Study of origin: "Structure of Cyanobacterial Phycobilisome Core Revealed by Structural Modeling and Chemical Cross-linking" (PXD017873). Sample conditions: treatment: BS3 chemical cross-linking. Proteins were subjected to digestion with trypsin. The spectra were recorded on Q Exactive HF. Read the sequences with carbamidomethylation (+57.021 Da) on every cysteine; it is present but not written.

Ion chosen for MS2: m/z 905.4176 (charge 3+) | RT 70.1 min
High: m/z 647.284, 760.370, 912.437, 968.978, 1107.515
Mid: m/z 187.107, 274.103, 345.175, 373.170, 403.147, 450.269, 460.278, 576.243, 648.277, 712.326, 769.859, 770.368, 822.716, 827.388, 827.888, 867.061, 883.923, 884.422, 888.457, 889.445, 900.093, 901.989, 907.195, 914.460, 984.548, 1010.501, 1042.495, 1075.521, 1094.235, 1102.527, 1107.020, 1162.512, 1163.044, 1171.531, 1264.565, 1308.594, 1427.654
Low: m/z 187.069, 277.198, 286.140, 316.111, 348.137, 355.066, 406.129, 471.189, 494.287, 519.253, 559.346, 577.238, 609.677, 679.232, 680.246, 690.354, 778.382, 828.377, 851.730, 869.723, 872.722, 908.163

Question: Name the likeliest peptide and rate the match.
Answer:
#1 VSGEEEM[+15.9949]IGLDIGEHGMEAYTGFVK (confidence 0.99)

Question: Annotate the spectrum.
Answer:
187.107  b2
274.103  int. SGE
286.140  int. GLD
316.111  int. GEE
345.175  a4
373.170  b4
403.147  int. SGEE
406.129  int. EEM[+15.9949]
450.269  y4
769.859  y14++
770.368  y14++ isotope
827.388  y15++
827.888  y15++ isotope
883.923  y16++
912.437  y17++
914.460  y8
968.978  y18++
1010.501  y19-CH4SO++
1042.495  y19++
1102.527  y10
1107.020  y20++
1162.512  y21-H2O++
1171.531  y21++
1264.565  y23++

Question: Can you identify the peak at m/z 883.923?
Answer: At m/z 883.923: y16++, corresponding to the last 16 residues (LDIGEHGMEAYTGFVK), charge 2+.

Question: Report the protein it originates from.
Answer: Putative ammonium transporter sll0108 (sll0108, P54147), residues 467 to 491.

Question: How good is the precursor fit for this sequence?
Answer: The m/z calculates to 905.4157, so the error is +2.1 ppm.